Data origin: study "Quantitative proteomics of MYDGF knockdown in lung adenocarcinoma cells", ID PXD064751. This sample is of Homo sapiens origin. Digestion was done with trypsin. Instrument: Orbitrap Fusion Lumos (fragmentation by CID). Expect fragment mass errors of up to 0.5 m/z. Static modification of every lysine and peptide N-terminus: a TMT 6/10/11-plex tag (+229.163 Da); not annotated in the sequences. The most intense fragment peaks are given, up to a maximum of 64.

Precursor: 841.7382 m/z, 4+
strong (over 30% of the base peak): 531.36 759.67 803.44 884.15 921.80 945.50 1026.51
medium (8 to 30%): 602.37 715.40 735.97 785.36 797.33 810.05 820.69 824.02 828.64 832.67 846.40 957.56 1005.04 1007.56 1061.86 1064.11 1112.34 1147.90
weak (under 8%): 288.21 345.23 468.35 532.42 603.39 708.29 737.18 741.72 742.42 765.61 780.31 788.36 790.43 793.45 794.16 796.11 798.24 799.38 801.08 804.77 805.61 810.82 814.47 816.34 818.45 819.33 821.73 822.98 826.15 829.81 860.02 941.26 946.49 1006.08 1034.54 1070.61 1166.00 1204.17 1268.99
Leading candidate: APNLYM[+15.9949]VPQGIRPVVQLTAIEILAWGLR (99%)
Modifications: oxidation on M6
Chemical formula: C153[13C]4H256N39[15N]O39S
Error: +4.0 ppm
Bond coverage: 15 of 27
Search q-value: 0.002
Order not shown by the fragments: A1-Y5, M6-V7, P8-R12, P13-V15, L27-R28
Labelled peaks: y4 531.36 | y5 602.37 | b19^2 1147.90 | y6 715.40 | b16^2 1005.04 | y7 828.64 | y15-H2O^2 832.67 | b17^2 1061.86 | b18^2 1112.34 | y8 957.56 | y3 345.23 | b15^2 941.26 | y9 1070.61 | y7 M+1 829.81 | b12^2 793.45 | y5 M+1 603.39 | y4 M+1 532.42 | b7 1034.54 | b20^2 1204.17 | b5 788.36 | y2 288.21 | y13^2 742.42